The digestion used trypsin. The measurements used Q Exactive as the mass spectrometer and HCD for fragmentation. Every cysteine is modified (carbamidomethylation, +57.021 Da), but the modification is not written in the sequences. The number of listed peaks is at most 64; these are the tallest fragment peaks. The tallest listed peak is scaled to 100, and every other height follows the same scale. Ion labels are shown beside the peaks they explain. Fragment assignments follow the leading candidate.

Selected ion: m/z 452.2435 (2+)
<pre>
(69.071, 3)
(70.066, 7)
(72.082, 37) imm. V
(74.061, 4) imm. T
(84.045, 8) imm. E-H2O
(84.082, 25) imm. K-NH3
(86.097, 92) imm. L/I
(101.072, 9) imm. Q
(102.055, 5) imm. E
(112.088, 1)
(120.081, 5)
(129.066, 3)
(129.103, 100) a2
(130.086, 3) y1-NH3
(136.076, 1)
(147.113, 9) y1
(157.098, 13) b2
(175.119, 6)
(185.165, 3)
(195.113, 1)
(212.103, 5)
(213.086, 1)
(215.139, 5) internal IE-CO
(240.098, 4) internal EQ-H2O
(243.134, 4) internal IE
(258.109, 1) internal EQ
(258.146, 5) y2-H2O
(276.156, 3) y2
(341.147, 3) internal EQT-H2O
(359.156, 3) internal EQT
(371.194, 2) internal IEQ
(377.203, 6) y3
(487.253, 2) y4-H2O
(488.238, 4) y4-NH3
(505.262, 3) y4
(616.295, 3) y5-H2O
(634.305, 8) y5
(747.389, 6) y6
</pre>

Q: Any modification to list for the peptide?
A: The answer is no.

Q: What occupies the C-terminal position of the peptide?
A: K, lysine.

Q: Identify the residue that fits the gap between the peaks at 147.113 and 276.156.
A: The interval measures 129.043 and matches glutamate (E), residue mass 129.043.

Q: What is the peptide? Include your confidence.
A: GVIEQTEK (99%)

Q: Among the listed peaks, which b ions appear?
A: b2.